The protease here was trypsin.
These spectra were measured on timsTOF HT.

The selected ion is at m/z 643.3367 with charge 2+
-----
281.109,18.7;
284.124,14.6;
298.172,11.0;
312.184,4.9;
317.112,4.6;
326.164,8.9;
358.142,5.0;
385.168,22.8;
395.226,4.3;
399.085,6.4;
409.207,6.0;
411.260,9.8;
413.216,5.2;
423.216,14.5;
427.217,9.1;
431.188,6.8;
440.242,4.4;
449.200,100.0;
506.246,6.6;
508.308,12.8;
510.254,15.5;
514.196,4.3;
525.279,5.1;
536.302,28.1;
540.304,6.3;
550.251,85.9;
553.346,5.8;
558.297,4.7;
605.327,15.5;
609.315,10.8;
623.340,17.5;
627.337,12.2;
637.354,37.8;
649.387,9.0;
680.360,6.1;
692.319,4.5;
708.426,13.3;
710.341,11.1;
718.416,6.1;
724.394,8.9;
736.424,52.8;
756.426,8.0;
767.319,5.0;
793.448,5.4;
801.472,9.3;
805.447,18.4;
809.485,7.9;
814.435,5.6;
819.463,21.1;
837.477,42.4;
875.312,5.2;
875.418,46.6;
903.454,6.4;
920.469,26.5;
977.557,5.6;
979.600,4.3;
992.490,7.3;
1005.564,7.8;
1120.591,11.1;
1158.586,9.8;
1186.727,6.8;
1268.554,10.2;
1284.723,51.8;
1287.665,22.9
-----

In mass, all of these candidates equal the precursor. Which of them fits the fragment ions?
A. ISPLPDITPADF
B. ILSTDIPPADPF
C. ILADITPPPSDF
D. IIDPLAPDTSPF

A - ISPLPDITPADF.

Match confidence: 99%
Assigned peaks: 281.109 = y2, 284.124 = internal-PAD, 298.172 = b3, 395.226 = internal-SPLP, 411.260 = b4, 427.217 = internal-PDIT, 431.188 = y4-H2O, 449.200 = y4, 508.308 = b5, 550.251 = y5, 605.327 = b6-H2O, 623.340 = b6, 637.354 = internal-PLPDIT, 708.426 = a7, 718.416 = b7-H2O, 736.424 = b7, 819.463 = b8-H2O, 837.477 = b8, 875.418 = y8, 1005.564 = b10, 1120.591 = b11